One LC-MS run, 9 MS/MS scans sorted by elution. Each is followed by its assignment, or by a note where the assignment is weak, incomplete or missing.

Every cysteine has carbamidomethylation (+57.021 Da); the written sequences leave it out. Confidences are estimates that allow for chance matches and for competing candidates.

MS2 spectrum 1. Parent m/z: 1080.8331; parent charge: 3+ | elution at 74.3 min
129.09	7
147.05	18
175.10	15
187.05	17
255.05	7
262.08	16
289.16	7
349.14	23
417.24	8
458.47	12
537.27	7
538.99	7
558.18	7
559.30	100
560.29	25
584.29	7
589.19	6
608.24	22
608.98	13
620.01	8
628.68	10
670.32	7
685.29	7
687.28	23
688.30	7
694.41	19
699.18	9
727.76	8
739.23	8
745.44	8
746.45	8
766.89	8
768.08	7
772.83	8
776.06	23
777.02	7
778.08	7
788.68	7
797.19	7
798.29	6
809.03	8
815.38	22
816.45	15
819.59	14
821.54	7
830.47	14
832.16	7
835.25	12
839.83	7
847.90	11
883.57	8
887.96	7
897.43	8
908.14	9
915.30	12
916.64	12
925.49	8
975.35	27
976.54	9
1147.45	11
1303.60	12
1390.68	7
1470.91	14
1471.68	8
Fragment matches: 175.10: y1; 187.05: b2; 262.08: y2; 349.14: y3; 559.30: y5; 560.29: y5 M+1; 608.24: b11^2+; 670.32: y6-NH3; 687.28: y6; 688.30: y6 M+1; 797.19: b8-H2O; 809.03: y22^3+; 815.38: y7; 916.64: b17-H2O^2+; 925.49: b17^2+; 975.35: y8; 976.54: y8 M+1; 1147.45: y10; 1303.60: y12; 1390.68: y13; 1470.91: y27^2+
Suggested sequence: EGLPSCGNRNEVTGTNYSGVATCQQPLSSR via the M+1 peak
Confidence: 98%
Elemental formula: C130H211N43O50S2
Backbone bonds with an ion: 14 of 29
Precursor neutral mass: 3239.477 Da (M+1 peak)
Stretches of unproven order: E1-G2, P4-N8, R9-E11, V12-Y17, G19-V20, A21-T22, P26-L27

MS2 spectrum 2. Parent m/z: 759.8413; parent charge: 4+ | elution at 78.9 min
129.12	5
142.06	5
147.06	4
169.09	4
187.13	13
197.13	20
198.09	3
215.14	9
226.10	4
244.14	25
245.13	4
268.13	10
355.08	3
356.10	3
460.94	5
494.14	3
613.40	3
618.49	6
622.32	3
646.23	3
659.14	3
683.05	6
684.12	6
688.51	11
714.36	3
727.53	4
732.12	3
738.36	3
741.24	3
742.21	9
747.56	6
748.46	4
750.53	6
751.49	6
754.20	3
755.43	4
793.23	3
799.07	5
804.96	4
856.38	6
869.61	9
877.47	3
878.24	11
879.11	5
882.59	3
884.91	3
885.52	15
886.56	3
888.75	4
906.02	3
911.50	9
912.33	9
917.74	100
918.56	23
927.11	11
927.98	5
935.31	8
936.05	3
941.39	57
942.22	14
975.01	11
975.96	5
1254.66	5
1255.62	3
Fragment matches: 129.12: y1-H2O; 147.06: y1; 187.13: a2 or y3^2+; 197.13: b2-H2O; 215.14: b2; 244.14: y2; 268.13: b3-H2O; 460.94: y7^2+; 714.36: b14^2+; 804.96: y13^2+; 869.61: y14^2+; 885.52: y23^3+; 911.50: y24-H2O^3+; 917.74: y24^3+; 927.11: y15^2+; 941.39: y25^3+; 975.01: y26^3+
Suggested sequence: LTAPSGDHSMSVDEDEESIDREVYEPK via the M+1 peak
Confidence: 99%
Elemental formula: C126H195N33O52S
Backbone bonds with an ion: 10 of 26
Precursor neutral mass: 3035.336 Da (M+1 peak)
Stretches of unproven order: S5-V12, D15-D20, R21-E25

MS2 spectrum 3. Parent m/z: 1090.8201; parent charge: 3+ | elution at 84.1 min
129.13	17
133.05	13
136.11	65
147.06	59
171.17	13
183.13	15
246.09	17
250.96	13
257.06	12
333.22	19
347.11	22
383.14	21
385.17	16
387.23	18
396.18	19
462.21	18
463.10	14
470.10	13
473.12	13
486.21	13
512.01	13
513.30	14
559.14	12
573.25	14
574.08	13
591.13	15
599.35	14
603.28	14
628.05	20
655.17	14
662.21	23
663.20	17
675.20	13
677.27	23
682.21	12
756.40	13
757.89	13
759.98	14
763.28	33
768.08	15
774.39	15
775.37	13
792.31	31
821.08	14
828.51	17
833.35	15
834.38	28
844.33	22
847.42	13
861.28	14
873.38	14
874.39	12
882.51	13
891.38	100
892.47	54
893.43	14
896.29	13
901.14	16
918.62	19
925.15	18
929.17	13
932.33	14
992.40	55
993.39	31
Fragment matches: 136.11: imm(Y); 147.06: y1; 246.09: y2; 250.96: b2; 333.22: y3; 462.21: y4; 559.14: b10^2+; 573.25: y5-H2O; 591.13: y5; 662.21: y6; 675.20: b5; 763.28: y7; 834.38: y8; 861.28: b7; 891.38: y9; 892.47: y9 M+1; 932.33: b8; 992.40: y10; 993.39: y10 M+1
Suggested sequence: YSYCTGEAGKESVNSEECIITGATAEESVK via the M+1 peak
Confidence: 98%
Elemental formula: C135H213N35O55S2
Backbone bonds with an ion: 15 of 29
Precursor neutral mass: 3269.438 Da (M+1 peak)
Stretches of unproven order: Y1-S2, Y3-T5, G6-E7, G9-K10, E11-I20

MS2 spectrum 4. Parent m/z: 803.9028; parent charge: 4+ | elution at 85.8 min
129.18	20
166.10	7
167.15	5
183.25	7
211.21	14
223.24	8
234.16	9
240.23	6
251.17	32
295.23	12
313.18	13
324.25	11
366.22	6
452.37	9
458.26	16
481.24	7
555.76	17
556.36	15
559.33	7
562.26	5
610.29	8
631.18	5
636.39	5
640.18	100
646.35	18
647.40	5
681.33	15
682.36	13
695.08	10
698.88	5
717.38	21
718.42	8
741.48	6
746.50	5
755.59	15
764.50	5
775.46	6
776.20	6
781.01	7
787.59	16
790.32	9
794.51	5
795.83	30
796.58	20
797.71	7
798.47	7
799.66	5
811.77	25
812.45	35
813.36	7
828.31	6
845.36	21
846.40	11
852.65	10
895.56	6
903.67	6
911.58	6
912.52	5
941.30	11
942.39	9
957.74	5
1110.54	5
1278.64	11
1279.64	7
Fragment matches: 223.24: a2; 251.17: b2; 366.22: b3; 458.26: y4; 481.24: b4; 555.76: y11^2+; 559.33: y5; 610.29: b5; 640.18: y13^2+; 646.35: y6; 647.40: y6 M+1; 681.33: b6; 698.88: b12^2+; 717.38: y7; 718.42: y7 M+1; 755.59: b13^2+; 790.32: b22^3+; 795.83: y16^2+; 811.77: b14^2+; 845.36: y8; 846.40: y8 M+1; 852.65: y17^2+; 941.30: b8; 957.74: y19^2+; 1110.54: y11; 1278.64: y13; 1279.64: y13 M+1
Suggested sequence: LHDDEAMETEKPLLPSQPAVS(-18.01)PQASTPVSR
Confidence: 85%
Alternatives: anything else [15%]
Elemental formula: C138H222N38O48S
Backbone bonds with an ion: 17 of 29
Precursor neutral mass: 3211.582 Da
Stretches of unproven order: L1-H2, M7-E8, T9-K11, P15-Q17, P18-A19, V20-P22, P27-R30

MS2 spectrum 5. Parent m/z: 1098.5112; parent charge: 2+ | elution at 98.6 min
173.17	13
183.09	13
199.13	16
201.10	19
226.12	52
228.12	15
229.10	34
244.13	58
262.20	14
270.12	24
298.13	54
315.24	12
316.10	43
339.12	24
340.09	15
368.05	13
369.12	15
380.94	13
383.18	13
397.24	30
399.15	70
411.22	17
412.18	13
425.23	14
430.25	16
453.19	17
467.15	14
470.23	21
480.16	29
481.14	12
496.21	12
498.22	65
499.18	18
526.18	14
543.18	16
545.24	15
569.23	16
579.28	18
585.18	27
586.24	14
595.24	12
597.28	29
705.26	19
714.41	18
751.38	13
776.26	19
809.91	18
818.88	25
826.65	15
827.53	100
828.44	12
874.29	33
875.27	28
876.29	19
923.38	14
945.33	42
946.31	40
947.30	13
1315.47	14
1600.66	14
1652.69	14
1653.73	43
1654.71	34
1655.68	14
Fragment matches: 201.10: a2; 229.10: b2; 244.13: y2-H2O; 262.20: y2; 298.13: b3-H2O; 316.10: b3; 411.22: b4-H2O; 425.23: y3; 526.18: b5-NH3; 543.18: b5; 585.18: y4; 586.24: y4 M+1; 714.41: y5; 751.38: b7-NH3; 827.53: y13^2+; 874.29: y6; 945.33: y7; 1315.47: y10; 1653.73: y13; 1654.71: y13 M+1
Suggested sequence: LDSLNPQLQ(+0.98)QLACECYSR
Confidence: 40%
Alternatives: LDSLNPQLQQ(+0.98)LACECYSR [40%]; LDSLNPQLQQLACECYSR via the M+1 peak [10%]
Precursor neutral mass: 2195.008 Da

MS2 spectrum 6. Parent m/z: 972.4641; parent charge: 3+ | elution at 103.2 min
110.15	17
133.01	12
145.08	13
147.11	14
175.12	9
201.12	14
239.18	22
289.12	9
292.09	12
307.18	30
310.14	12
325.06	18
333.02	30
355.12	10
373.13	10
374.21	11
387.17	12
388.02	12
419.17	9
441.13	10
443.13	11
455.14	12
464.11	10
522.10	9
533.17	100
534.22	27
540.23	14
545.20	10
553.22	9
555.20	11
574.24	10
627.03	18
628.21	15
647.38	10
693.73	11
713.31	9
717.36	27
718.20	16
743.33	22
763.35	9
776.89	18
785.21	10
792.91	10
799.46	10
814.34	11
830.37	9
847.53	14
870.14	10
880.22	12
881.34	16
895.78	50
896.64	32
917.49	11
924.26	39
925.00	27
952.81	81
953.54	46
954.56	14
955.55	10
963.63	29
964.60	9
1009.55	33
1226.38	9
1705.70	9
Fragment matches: 147.11: y1; 289.12: y2-H2O; 307.18: y2; 333.02: b3; 419.17: y3-NH3; 464.11: b4; 533.17: y4; 534.22: y4 M+1; 627.03: b5; 713.31: y12^2+; 743.33: y6; 763.35: y13^2+ or y22^3+; 785.21: b7; 814.34: y7; 880.22: b8-H2O; 895.78: y16^2+; 924.26: y17^2+; 952.81: y18^2+; 953.54: y26^3+; 1226.38: y23^2+
Suggested sequence: GDCMYASLLGGPPAVRPTPCAPLPECK via the M+1 peak
Confidence: 99%
Elemental formula: C125H200N34O38S4
Backbone bonds with an ion: 14 of 26
Precursor neutral mass: 2914.370 Da (M+1 peak)
Stretches of unproven order: D2-C3, A6-S7, P12-V15, R16-C20, P22-L23, P24-E25

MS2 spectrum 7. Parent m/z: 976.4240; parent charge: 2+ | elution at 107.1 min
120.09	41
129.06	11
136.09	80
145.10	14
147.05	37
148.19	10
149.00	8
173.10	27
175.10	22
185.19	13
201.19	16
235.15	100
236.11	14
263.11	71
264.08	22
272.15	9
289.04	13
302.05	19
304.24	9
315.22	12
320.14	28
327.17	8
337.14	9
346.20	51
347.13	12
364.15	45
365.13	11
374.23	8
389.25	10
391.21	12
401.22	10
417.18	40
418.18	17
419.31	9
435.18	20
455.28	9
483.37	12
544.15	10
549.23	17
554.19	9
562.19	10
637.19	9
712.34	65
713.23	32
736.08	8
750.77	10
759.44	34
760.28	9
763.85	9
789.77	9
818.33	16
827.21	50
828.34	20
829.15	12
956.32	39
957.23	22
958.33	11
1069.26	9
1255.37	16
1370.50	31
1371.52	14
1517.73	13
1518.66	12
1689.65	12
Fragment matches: 120.09: imm(F); 175.10: y1; 235.15: a2; 263.11: b2; 304.24: y2; 346.20: b3-H2O; 364.15: b3; 365.13: b3 M+1; 401.22: y3-NH3; 417.18: b4-H2O; 418.18: y3; 435.18: b4; 549.23: y4; 554.19: a5; 712.34: y5; 713.23: y5 M+1; 759.44: y12^2+; 827.21: y6; 828.34: y6 M+1; 956.32: y7; 957.23: y7 M+1; 1255.37: y10; 1370.50: y11; 1371.52: y11 M+1; 1689.65: y14
Suggested sequence: YVTAFN(+0.98)GELEDYMNER
Confidence: 90%
Elemental formula: C85H122N20O31S
Backbone bonds with an ion: 12 of 15
Precursor neutral mass: 1950.833 Da
Stretches of unproven order: Y1-V2, G7-L9

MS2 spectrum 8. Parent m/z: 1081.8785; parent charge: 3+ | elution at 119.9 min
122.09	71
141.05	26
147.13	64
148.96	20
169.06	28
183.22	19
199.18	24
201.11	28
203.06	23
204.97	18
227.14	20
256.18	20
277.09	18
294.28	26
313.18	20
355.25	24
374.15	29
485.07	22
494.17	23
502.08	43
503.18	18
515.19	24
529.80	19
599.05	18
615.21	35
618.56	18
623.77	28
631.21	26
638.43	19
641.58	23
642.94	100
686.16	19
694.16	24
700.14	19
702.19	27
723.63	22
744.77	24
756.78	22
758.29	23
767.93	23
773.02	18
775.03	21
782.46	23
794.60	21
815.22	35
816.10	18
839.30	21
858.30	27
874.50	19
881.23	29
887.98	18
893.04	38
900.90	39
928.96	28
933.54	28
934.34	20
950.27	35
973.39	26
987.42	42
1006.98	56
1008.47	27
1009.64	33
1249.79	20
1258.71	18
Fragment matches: 147.13: y1; 201.11: y2-NH3; 294.28: y6^2+ or b4^2+; 313.18: y3-H2O; 702.19: y7; 794.60: y15^2+; 893.04: b14^2+; 928.96: b15^2+ or b24^3+; 933.54: y17^2+; 1009.64: b26^3+; 1258.71: b10-H2O
Suggested sequence: FYYLIHPTKLTYDEAVQACLNDGAQIAK via the M+1 peak
Confidence: 40%
Alternatives: ILPAWM(+15.99)LAESLSDQSLSTPAEGGDKDVIQR [5%]; anything else [55%]
More than one peptide fits the precursor and some of the fragments.
Precursor neutral mass: 3242.614 Da (M+1 peak)

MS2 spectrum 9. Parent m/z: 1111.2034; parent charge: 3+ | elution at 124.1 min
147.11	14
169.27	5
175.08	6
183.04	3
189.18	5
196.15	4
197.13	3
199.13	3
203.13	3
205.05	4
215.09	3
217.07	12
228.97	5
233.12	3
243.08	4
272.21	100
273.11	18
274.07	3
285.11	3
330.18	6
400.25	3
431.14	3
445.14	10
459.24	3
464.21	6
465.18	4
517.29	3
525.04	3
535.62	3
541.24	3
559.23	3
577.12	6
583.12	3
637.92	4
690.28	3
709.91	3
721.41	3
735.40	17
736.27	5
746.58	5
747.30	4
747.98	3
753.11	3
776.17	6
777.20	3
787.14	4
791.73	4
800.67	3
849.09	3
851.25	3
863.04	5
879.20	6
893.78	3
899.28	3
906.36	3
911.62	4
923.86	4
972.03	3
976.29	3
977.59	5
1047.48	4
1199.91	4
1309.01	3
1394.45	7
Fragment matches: 175.08: y1; 189.18: a2; 199.13: b2-H2O; 217.07: b2; 272.21: y2; 330.18: b3; 445.14: b4; 541.24: y5; 735.40: y7; 736.27: y7 M+1; 747.30: y15^2+; 1047.48: y11
Suggested sequence: SELDVGNFAEEFTRLEPVYSPAGSPPPGDPR via the M+1 peak
Confidence: 90%
Elemental formula: C148H220N38O50
Backbone bonds with an ion: 9 of 30
Precursor neutral mass: 3330.588 Da (M+1 peak)
Stretches of unproven order: S1-E2, V5-E16, P17-S20, P21-S24, P27-D29

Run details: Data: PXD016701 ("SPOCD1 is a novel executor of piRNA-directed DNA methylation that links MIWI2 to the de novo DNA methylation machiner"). Species sampled: Mus musculus. Experimental condition: material: foetal testis; time: embryonic day 16.5; genotype: Spocd1 HA-tagged (Spocd1HA/+); treatment: benzonase; extract: anti-HA immunoprecipitation. Peptides were generated by digestion with trypsin. Tandem mass spectra were obtained on Orbitrap Fusion Lumos by means of HCD fragmentation. The fragment scans are low resolution (about ±0.5 m/z).